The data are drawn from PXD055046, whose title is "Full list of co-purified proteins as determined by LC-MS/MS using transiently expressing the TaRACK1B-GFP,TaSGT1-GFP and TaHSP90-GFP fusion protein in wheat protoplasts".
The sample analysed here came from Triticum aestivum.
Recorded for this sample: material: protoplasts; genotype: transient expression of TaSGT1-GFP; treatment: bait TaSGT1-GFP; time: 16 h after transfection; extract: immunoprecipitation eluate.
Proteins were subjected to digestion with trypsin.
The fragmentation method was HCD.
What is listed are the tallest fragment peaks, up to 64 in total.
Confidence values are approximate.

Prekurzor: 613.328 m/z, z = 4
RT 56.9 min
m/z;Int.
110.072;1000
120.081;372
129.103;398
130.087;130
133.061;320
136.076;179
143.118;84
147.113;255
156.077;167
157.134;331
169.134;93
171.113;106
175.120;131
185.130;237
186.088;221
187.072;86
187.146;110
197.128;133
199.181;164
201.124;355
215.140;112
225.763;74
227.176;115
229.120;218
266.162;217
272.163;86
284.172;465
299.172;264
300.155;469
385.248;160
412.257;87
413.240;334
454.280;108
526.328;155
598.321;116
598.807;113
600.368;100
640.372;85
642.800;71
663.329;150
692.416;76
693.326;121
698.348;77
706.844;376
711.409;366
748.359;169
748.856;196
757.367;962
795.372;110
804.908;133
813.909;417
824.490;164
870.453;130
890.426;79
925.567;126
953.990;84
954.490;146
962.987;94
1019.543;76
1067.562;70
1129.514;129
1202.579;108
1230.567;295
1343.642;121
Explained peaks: 147.113 -> y(1), 284.172 -> y(2), 454.280 -> y(4), 1067.562 -> y(9), 598.807 -> y(10)++, 663.329 -> y(11)++, 706.844 -> y(12)++, 757.367 -> y(13)++, 813.909 -> y(14)++, 870.453 -> y(15)++, 962.987 -> y(17)++, 1019.543 -> y(18)++, 185.130 -> b(2), 300.155 -> b(3), 413.240 -> b(4), 526.328 -> b(5), 711.409 -> b(7), 824.490 -> b(8), 129.103 -> y(1)-H2O, 130.087 -> y(1)-NH3, 266.162 -> y(2)-H2O, 748.359 -> y(13)-H2O++, 748.856 -> y(13)-NH3++, 804.908 -> y(14)-H2O++, 953.990 -> y(17)-H2O++, 954.490 -> y(17)-NH3++, 157.134 -> a(2), 272.163 -> a(3), 385.248 -> a(4), 143.118 -> int(LG-CO), 171.113 -> int(LG), 186.088 -> int(GQ), 187.072 -> int(AD), 187.146 -> int(LT-CO), 197.128 -> int(LT-H2O), 199.181 -> int(IL-CO), 201.124 -> int(DI-CO), 215.140 -> int(LT), 227.176 -> int(IL), 229.120 -> int(DI), 299.172 -> int(LGQ), 412.257 -> int(ILGQ), 110.072 -> imm(H)
Plausible peptides:
- IADILGQLLTSEENVERDAVHK [near certain, 99%]
Modifications: none | Formula: C105H176N30O37 | Theoretical neutral mass: 2449.2813 Da | Intensity explained: 77% | Backbone bonds with an ion: 14 of 21 | Residues the ladder does not order: I1-A2, G6-Q7, N14-D18, A19-V20